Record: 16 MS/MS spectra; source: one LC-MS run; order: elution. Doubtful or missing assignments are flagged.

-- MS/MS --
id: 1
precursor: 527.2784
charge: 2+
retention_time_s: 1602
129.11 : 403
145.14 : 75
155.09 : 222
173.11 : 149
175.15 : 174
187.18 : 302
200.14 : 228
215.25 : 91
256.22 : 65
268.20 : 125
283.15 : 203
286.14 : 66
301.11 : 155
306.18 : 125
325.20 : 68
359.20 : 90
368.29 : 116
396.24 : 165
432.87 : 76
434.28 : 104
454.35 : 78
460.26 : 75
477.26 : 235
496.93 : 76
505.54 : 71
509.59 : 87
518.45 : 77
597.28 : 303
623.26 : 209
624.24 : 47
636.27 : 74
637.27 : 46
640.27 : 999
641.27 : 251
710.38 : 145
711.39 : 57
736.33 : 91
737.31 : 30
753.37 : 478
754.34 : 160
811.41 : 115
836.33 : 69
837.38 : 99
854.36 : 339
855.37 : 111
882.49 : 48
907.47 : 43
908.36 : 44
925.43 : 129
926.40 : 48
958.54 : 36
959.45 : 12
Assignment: GAATLYK[+43.0058]MR (90%)
PTMs: carbamylation on K7
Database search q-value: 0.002
Fragment matches: {"640.27": "y4", "753.37": "y5", "129.11": "b2", "854.36": "y6", "641.27": "y4 iso1", "477.26": "y3", "200.14": "b3", "623.26": "y4-NH3", "283.15": "b4-H2O", "175.15": "y1", "396.24": "b5-H2O", "754.34": "y5 iso1", "301.11": "b4", "925.43": "y7", "306.18": "y2", "855.37": "y6 iso1", "837.38": "y6-NH3", "736.33": "y5-NH3", "454.35": "y7-H2O²⁺", "518.45": "p-H2O²⁺", "460.26": "y3-NH3", "926.40": "y7 iso1", "624.24": "y4-NH3 iso1", "908.36": "y7-NH3", "907.47": "y7-H2O", "737.31": "y5-NH3 iso1"}

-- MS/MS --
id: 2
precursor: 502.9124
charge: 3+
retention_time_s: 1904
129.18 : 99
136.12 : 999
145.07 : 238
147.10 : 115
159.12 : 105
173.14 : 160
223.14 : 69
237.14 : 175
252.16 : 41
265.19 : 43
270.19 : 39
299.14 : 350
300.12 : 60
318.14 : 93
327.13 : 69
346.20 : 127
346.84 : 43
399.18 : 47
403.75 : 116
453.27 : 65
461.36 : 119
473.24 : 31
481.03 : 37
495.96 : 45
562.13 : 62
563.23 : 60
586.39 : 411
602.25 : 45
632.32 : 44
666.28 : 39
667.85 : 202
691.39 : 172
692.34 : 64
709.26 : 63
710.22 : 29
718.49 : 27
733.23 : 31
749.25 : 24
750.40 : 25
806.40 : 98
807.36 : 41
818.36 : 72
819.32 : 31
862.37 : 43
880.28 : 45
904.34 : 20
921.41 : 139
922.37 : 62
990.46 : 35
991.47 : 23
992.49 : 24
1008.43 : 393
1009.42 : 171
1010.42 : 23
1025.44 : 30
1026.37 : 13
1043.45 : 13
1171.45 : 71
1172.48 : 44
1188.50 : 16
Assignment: ATYYSN[+0.9840]DFRAGLK (98%)
PTMs: deamidation on N6
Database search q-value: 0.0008
Fragment matches: {"136.12": "immonium Y", "586.39": "y10²⁺", "1008.43": "y9", "299.14": "y3-H2O", "145.07": "a2", "667.85": "y11²⁺", "691.39": "y6", "1009.42": "y9 iso1", "173.14": "b2", "921.41": "y8", "346.20": "y6²⁺", "461.36": "y8²⁺", "403.75": "y7²⁺", "147.10": "y1", "159.12": "y3²⁺", "806.40": "y7", "318.14": "b3-H2O", "1171.45": "y10", "692.34": "y6 iso1", "709.26": "y12-H2O²⁺", "922.37": "y8 iso1", "807.36": "y7 iso1", "990.46": "y9-H2O", "718.49": "y12²⁺"}

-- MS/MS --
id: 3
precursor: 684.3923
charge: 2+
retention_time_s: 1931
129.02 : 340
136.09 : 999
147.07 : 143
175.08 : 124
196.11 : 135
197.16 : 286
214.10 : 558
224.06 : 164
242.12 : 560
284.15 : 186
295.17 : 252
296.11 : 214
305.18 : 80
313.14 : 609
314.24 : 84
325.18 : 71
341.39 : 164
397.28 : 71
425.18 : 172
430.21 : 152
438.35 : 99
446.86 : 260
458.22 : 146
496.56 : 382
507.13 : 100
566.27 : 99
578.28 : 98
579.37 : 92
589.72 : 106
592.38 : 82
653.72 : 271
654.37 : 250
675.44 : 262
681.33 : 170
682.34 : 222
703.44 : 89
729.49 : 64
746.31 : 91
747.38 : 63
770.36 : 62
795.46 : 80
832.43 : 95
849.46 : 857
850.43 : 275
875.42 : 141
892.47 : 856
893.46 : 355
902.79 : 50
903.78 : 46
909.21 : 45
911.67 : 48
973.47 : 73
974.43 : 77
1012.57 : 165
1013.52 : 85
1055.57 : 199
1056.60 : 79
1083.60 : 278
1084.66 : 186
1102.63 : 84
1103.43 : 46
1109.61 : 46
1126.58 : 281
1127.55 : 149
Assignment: QLAYPINK[+43.0058]LHK (90%)
PTMs: carbamylation on K8
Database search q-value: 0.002
Fragment matches: {"136.09": "immonium Y", "892.47": "y7", "313.14": "b3", "242.12": "b2", "214.10": "a2", "893.46": "y7 iso1", "129.02": "y1-H2O", "1126.58": "y9", "675.44": "p-H2O²⁺", "446.86": "y7²⁺", "295.17": "b3-H2O", "682.34": "y5", "1055.57": "y8", "284.15": "y2", "224.06": "b2-H2O", "1127.55": "y9 iso1", "458.22": "b4-H2O", "147.07": "y1", "795.46": "y6", "397.28": "y3", "1109.61": "y9-NH3"}

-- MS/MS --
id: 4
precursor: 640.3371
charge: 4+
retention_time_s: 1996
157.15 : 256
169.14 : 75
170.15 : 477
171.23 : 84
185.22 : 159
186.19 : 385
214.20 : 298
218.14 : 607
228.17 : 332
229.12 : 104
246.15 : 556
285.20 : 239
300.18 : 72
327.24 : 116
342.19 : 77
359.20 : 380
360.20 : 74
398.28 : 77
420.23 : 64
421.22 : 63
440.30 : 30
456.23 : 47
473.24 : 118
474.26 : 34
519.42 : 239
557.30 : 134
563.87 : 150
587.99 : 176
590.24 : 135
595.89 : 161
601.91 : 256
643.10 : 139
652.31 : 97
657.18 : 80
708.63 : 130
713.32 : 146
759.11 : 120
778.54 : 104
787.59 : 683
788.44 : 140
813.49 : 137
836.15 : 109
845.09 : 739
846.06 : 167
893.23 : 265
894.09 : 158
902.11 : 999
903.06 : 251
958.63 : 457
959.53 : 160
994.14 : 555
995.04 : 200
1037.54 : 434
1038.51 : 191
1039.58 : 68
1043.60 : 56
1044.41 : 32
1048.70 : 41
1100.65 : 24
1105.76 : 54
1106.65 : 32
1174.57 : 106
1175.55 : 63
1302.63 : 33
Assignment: NMINVALNN[+0.9840]GTLQHPVKGVHTGSR (90%)
PTMs: deamidation on N9
Fragment matches: {"902.11": "y17²⁺", "845.09": "y16²⁺", "787.59": "y15²⁺", "218.14": "a2", "246.15": "b2", "994.14": "y19²⁺", "958.63": "y18²⁺", "1037.54": "y10", "359.20": "b3", "228.17": "b2-H2O", "893.23": "y17-H2O²⁺", "157.15": "y1-H2O", "601.91": "y17³⁺", "519.42": "y10²⁺ or y15-H2O³⁺", "1038.51": "y10 iso1", "587.99": "y11²⁺", "563.87": "y16³⁺", "713.32": "y7", "643.10": "y12-H2O²⁺ or b6", "557.30": "y5", "708.63": "y13²⁺", "759.11": "y14²⁺", "473.24": "b4", "836.15": "y16-H2O²⁺", "1174.57": "y11", "778.54": "y15-H2O²⁺", "652.31": "y12²⁺", "342.19": "b3-NH3", "360.20": "b3 iso1", "420.23": "y4", "1175.55": "y11 iso1", "1043.60": "y20²⁺", "456.23": "b4-NH3", "474.26": "b4 iso1", "1302.63": "y12", "1100.65": "y21²⁺"}

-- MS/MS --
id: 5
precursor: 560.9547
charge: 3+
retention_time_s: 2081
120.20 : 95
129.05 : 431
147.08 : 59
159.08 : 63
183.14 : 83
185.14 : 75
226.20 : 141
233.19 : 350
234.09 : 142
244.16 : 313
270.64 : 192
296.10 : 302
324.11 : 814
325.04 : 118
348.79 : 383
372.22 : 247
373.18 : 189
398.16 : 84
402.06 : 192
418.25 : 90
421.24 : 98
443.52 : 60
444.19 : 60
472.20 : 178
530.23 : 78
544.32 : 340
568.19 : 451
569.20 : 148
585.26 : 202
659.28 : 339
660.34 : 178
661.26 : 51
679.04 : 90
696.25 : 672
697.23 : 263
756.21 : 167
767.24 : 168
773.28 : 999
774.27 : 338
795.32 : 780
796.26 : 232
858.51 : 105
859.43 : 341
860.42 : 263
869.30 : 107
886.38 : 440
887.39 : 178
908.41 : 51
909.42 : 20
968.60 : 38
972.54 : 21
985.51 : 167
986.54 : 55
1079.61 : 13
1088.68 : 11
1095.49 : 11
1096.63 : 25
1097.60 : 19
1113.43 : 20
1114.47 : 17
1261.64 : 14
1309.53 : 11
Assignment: none found

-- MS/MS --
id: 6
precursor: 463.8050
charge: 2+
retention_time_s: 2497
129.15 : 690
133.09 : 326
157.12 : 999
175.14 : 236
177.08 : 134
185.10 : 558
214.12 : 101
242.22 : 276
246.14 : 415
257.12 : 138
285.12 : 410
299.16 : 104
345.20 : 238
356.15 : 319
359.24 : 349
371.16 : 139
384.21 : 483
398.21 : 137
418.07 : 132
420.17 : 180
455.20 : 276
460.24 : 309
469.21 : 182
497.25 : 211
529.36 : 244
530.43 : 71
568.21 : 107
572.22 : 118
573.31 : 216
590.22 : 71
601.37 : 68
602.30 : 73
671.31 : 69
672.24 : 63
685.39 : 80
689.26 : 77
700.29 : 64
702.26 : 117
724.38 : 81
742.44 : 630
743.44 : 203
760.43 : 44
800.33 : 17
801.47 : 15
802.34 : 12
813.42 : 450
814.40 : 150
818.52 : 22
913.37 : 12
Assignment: LAGGVAVIKV (99%)
PTMs: none
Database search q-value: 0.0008
Termini: one end was not made by the enzyme
Fragment matches: {"157.12": "a2", "742.44": "y8", "185.10": "b2", "813.42": "y9", "246.14": "y2", "359.24": "y3", "242.22": "b3", "529.36": "y5", "743.44": "y8 iso1", "469.21": "b6", "814.40": "y9 iso1", "398.21": "b5", "568.21": "b7", "299.16": "b4", "214.12": "a3", "685.39": "y7", "530.43": "y5 iso1"}

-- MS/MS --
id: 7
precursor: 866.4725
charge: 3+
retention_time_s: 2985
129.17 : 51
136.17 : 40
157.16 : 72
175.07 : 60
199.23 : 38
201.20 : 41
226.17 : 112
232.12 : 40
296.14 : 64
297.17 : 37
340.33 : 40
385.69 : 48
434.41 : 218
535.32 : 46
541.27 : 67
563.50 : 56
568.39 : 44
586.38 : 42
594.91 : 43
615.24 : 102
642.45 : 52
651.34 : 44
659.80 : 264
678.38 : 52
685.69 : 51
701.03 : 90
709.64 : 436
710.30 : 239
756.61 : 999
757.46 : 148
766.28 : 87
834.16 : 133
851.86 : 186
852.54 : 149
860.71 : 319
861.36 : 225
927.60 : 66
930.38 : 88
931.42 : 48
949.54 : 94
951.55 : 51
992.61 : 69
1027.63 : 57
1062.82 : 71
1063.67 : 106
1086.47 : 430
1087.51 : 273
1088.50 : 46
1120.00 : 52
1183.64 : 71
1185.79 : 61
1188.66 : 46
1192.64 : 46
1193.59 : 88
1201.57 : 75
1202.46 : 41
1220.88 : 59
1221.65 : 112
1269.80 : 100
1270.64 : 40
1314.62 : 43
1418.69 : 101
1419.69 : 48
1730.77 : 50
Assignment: unidentified

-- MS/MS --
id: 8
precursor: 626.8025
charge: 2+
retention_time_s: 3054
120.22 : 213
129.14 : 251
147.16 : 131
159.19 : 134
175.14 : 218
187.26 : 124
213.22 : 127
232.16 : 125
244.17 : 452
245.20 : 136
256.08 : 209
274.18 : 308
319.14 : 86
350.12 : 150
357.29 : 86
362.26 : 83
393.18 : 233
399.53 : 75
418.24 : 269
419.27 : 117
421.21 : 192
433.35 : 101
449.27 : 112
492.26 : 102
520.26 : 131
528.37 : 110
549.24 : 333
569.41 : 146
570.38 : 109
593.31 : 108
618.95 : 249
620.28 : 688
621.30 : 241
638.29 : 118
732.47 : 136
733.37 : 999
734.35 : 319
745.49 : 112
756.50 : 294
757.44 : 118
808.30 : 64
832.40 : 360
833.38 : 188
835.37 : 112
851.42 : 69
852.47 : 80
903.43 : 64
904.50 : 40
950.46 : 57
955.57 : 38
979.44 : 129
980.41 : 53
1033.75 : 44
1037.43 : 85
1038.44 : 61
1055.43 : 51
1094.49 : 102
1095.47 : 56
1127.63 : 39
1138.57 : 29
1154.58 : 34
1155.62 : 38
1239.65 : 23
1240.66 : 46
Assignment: ASDFVLAMGQ[+0.9840]GR (98%)
PTMs: deamidation on Q10
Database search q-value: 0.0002
Fragment matches: {"733.37": "y7", "620.28": "y6", "832.40": "y8", "549.24": "y5", "734.35": "y7 iso1", "274.18": "b3", "418.24": "y4", "621.30": "y6 iso1", "393.18": "a4", "175.14": "y1", "120.22": "immonium F", "256.08": "b3-H2O", "421.21": "b4", "833.38": "y8 iso1", "159.19": "b2", "520.26": "b5", "979.44": "y9", "232.16": "y2", "835.37": "b8", "1094.49": "y10", "492.26": "a5", "1095.47": "y10 iso1", "980.41": "y9 iso1"}

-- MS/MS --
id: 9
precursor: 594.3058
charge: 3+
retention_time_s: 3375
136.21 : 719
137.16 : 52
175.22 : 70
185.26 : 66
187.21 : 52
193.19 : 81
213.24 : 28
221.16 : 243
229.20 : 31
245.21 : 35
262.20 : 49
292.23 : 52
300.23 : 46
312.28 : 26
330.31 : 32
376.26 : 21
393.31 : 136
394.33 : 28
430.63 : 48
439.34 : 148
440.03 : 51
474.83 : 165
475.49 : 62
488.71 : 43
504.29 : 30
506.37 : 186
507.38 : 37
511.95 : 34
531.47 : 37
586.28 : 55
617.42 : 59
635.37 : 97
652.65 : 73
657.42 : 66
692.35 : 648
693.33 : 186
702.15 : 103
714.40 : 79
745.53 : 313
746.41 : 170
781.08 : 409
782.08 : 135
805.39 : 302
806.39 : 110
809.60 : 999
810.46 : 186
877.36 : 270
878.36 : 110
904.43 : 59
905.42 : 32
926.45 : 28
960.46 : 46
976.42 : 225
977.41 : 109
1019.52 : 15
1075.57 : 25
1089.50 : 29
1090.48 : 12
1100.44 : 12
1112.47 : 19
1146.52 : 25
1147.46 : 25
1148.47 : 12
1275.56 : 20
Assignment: no reliable match

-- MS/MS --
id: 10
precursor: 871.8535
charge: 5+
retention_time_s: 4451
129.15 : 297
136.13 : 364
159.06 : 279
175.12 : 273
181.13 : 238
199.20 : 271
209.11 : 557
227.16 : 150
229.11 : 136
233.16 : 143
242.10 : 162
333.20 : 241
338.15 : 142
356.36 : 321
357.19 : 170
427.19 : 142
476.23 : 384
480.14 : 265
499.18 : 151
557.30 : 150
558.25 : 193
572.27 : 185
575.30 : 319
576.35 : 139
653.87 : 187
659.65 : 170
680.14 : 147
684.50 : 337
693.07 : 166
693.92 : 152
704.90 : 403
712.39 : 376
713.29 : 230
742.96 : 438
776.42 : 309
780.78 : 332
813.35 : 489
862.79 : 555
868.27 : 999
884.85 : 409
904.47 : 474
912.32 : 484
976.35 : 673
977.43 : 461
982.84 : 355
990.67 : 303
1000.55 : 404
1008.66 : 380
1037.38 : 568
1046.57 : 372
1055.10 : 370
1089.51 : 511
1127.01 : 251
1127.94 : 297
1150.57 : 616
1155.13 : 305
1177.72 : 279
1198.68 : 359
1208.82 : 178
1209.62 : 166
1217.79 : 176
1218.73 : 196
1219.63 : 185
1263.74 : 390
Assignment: HAFATHLLNHGADLRVVQMLLGHSDLSTTQIYTHVATER isolated at M+2 (85%); else HAFATHLLN[+0.9840]HGADLRVVQMLLGHSDLSTTQIYTHVATER isolated at M+1 (10%)
Deamidation and a 13C precursor both add about 1 Da.
PTMs: none
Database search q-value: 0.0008
Fragment matches (top candidate): {"976.35": "y8", "209.11": "b2", "1089.51": "y9", "813.35": "y7", "912.32": "b25³⁺", "977.43": "y8 iso1", "704.90": "b19³⁺", "476.23": "y4", "1008.66": "y18²⁺", "712.39": "y6", "136.13": "immonium Y", "575.30": "y5", "1155.13": "y31³⁺", "175.12": "y1", "333.20": "b6²⁺", "181.13": "a2", "558.25": "y5-NH3", "572.27": "b10²⁺", "557.30": "y5-H2O", "338.15": "b3-H2O", "427.19": "b4", "576.35": "y5 iso1"}

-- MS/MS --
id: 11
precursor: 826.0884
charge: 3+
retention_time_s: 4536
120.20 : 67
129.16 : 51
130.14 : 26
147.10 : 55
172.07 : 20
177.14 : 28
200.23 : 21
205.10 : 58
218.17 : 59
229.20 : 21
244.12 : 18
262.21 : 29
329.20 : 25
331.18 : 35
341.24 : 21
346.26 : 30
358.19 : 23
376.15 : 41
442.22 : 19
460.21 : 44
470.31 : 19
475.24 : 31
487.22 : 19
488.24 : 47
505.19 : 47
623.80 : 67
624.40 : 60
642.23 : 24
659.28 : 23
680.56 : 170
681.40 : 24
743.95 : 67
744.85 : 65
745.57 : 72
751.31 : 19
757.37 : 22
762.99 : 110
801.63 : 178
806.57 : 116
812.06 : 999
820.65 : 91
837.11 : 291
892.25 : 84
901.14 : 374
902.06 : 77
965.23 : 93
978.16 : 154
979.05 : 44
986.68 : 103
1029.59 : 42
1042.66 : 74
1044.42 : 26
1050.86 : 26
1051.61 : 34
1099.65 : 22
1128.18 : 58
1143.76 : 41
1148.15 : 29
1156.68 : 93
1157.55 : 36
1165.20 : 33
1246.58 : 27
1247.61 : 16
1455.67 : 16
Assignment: FGGNEK[+43.0058]QALELPRELFEEQAK (90%)
PTMs: carbamylation on K6
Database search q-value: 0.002
Fragment matches: {"901.14": "y15²⁺", "837.11": "y14²⁺", "801.63": "y13²⁺", "680.56": "y11²⁺", "806.57": "b14²⁺", "986.68": "y16²⁺", "1156.68": "b20-H2O²⁺ or y20-NH3²⁺", "892.25": "y15-H2O²⁺", "623.80": "y10²⁺", "218.17": "y2", "205.10": "b2", "147.10": "y1", "129.16": "y1-H2O", "505.19": "b5", "376.15": "b4", "1165.20": "y20²⁺", "475.24": "y4", "346.26": "y3", "262.21": "b3", "177.14": "a2", "1246.58": "y10", "329.20": "y3-NH3", "358.19": "b4-H2O", "659.28": "b6-NH3", "200.23": "y2-H2O", "751.31": "y6", "1247.61": "y10 iso1"}

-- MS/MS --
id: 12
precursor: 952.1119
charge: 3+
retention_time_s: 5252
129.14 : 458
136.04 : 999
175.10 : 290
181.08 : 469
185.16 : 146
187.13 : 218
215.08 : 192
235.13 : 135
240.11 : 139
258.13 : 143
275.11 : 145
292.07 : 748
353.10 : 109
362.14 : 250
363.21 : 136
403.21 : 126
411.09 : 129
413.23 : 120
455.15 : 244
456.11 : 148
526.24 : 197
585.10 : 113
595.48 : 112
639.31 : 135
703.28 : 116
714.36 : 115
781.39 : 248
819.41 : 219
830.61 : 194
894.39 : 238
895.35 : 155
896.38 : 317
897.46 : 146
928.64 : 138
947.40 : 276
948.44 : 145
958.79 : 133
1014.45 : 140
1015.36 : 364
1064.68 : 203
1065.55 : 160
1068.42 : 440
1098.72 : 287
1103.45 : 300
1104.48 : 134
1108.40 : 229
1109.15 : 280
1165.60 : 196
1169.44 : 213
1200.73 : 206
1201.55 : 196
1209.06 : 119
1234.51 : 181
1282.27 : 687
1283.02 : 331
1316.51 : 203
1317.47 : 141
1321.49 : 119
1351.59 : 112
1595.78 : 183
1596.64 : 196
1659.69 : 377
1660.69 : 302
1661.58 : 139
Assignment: YQYALSVLEKPMDFTGN[+0.9840]DTYNLDR (85%); else YQYALSVLEKPMDFTGNDTYN[+0.9840]LDR (10%)
The site of the modification is ambiguous.
PTMs: deamidation on N17
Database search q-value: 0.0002
Fragment matches (top candidate): {"136.04": "immonium Y", "292.07": "b2", "1282.27": "y22²⁺", "1068.42": "y9", "1659.69": "y14", "1015.36": "y17²⁺", "896.38": "y7", "1660.69": "y14 iso1", "175.10": "y1", "781.39": "y6", "455.15": "b3", "894.39": "y15²⁺ or b15²⁺", "1108.40": "y19²⁺", "1169.44": "y10", "1200.73": "y21²⁺", "1316.51": "y11", "526.24": "b4", "830.61": "y14²⁺", "897.46": "y7 iso1", "275.11": "b2-NH3", "1317.47": "y11 iso1", "639.31": "b5", "958.79": "y16²⁺", "403.21": "y3", "413.23": "b7²⁺"}

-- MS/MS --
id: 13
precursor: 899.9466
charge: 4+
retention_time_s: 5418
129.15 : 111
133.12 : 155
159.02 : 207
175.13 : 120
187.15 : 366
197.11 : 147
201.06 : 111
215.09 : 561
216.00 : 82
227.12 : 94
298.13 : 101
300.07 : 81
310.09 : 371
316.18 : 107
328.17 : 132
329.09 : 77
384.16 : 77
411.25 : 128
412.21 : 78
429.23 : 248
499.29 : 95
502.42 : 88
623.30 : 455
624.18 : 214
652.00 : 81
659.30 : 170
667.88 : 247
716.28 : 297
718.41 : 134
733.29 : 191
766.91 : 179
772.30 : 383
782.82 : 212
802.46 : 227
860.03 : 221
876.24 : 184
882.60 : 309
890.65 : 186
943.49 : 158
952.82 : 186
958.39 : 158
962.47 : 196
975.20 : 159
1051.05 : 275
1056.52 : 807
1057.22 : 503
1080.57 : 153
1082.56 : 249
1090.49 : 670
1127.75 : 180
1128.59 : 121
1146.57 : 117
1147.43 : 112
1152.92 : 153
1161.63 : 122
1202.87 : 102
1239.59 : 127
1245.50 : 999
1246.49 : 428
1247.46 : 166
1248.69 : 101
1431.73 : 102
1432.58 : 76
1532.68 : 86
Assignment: LTITPETINHALQSQDMVATWPADTKEGWWR isolated at M+1 (75%); else LTITPETIN[+0.9840]HALQSQDMVATWPADTKEGWWR (10%)
Deamidation and a 13C precursor both add about 1 Da.
Fragment matches (top candidate): {"1245.50": "y10", "1056.52": "y27³⁺", "1090.49": "y28³⁺", "215.09": "b2", "623.30": "y10²⁺", "1246.49": "y10 iso1", "310.09": "b3-H2O", "187.15": "a2", "1082.56": "y18²⁺", "429.23": "b4", "802.46": "y13²⁺ or y20³⁺", "159.02": "immonium W", "962.47": "y7", "733.29": "y5", "766.91": "y12²⁺", "975.20": "y16²⁺", "197.11": "b2-H2O", "328.17": "b3", "411.25": "b4-H2O", "1161.63": "y30³⁺", "175.13": "y1", "1146.57": "y19²⁺", "1431.73": "y11", "1202.87": "y20²⁺", "1532.68": "y12", "1432.58": "y11 iso1"}

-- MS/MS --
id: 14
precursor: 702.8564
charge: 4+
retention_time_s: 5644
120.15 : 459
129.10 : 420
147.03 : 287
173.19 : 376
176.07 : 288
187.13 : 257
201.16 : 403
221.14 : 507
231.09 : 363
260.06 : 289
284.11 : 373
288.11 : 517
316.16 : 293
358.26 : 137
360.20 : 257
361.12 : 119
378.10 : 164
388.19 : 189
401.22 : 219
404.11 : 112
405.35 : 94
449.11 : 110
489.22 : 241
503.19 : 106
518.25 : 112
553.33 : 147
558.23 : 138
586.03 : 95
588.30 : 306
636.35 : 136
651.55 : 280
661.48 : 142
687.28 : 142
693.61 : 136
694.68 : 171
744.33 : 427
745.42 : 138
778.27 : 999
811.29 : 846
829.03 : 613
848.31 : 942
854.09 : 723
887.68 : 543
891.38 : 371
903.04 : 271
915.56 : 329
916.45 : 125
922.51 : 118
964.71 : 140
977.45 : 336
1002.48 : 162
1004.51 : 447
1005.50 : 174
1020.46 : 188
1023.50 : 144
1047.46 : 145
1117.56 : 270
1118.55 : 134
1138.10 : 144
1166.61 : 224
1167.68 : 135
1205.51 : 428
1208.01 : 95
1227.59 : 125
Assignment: QEDAEEYLGFILNGLHEEMLSLKK isolated at M+2 (65%); else QEDAEEYLGFILN[+0.9840]GLHEEMLSLKK isolated at M+1 (5%)
Deamidation and a 13C precursor both add about 1 Da.
Fragment matches (top candidate): {"848.31": "y7", "120.15": "immonium F", "129.10": "y1-H2O", "977.45": "y8", "588.30": "y5", "147.03": "y1", "1117.56": "y19²⁺", "360.20": "y6²⁺", "489.22": "y8²⁺", "1166.61": "b20²⁺", "388.19": "y3", "1227.59": "y10"}

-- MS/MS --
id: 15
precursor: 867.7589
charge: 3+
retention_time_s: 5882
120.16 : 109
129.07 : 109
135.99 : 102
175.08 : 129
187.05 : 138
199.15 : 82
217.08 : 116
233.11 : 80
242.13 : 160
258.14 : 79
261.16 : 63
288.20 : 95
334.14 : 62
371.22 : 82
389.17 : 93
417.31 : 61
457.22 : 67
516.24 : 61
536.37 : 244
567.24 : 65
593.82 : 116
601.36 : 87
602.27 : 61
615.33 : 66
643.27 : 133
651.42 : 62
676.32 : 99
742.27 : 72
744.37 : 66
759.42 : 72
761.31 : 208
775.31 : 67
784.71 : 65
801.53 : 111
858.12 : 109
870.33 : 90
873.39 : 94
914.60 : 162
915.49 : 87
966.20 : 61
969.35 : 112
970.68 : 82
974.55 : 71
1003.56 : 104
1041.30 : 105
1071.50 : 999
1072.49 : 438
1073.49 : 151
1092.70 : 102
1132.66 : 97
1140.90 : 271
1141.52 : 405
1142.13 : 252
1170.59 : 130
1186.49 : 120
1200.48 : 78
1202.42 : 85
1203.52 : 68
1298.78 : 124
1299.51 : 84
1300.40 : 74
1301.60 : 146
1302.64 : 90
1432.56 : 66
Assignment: LHN[+0.9840]MEELFGEVMVPTEEVVEIR (70%); else LHNMEELFGEVMVPTEEVVEIR isolated at M+1 (10%)
Deamidation and a 13C precursor both add about 1 Da.
Fragment matches (top candidate): {"1071.50": "y9", "536.37": "y9²⁺", "1301.60": "y11", "1170.59": "y10", "175.08": "y1", "120.16": "immonium F", "288.20": "y2", "873.39": "y7", "1302.64": "y11 iso1", "601.36": "b10²⁺", "233.11": "b2-H2O", "974.55": "y8", "615.33": "y5", "744.37": "y6", "651.42": "y11²⁺", "516.24": "y4", "417.31": "y3"}

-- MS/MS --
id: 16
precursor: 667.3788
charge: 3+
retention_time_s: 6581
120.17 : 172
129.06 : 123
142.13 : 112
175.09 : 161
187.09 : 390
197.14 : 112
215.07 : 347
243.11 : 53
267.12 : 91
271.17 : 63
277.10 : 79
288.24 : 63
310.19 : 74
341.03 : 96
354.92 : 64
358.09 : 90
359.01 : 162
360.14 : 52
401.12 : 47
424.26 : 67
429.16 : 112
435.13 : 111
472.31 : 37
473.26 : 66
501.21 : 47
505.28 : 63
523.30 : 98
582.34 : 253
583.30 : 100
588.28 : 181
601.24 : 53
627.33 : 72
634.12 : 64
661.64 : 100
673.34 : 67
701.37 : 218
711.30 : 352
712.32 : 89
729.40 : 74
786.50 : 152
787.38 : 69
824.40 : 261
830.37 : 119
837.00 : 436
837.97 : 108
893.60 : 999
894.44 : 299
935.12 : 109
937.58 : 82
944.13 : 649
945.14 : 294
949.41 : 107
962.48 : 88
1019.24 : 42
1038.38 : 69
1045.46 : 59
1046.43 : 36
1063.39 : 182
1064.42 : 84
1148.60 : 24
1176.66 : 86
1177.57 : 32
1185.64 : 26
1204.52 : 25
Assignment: unassigned

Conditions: Protease used: trypsin. Fragmentation by HCD; spectra measured on Orbitrap Fusion. Low-resolution MS/MS; allow 0.5 m/z on fragment masses.